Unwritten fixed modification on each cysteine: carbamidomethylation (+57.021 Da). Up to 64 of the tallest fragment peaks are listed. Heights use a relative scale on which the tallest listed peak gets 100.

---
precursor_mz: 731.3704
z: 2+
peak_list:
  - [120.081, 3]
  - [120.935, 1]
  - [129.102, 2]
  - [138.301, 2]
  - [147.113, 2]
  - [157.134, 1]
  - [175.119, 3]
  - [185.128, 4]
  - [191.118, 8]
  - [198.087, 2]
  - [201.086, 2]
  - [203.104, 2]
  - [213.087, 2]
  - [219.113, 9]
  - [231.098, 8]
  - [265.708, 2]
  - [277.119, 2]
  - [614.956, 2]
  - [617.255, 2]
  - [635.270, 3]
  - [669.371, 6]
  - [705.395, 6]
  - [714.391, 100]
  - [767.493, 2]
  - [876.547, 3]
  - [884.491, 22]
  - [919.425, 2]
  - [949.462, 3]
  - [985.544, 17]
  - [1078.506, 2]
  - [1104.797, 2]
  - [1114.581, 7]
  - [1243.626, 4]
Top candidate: AFEETGIPVTNQR, very high, 99%
Theoretical neutral mass: 1460.7260 Da
Mass error: +0.2 ppm
Share of listed intensity explained: 80%
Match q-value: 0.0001
Protein match: Chromatin complexes subunit BAP18-like (LOC113499143, A0A7E5W4W6)
Location: 83-95
Residues the ladder does not order: A1-F2, P8-Q12
Peak annotations: 120.081: F immonium | 175.119: y1 | 191.118: a2 | 203.104: internal-ET-CO | 213.087: internal-ET-H2O | 219.113: b2 | 231.098: internal-ET | 277.119: internal-FE | 617.255: b6-H2O | 635.270: b6 | 714.391: y6 | 884.491: y8 | 985.544: y9 | 1114.581: y10 | 1243.626: y11

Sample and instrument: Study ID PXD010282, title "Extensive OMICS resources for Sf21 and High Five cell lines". Species listed for the study: Spodoptera frugiperda and Trichoplusia ni. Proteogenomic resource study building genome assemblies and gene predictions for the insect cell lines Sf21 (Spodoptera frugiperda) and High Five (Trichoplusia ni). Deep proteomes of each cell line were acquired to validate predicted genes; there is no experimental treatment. Recorded for this sample: strain: High Five; material: cells; extract: tryptic peptides, high pH reversed-phase prefractionated; method: MaxQuant Andromeda peak list, HCD FTMS. The digest was prepared with trypsin. Fragment m/z values are singly charged equivalents where a charge could be assigned, and as recorded otherwise.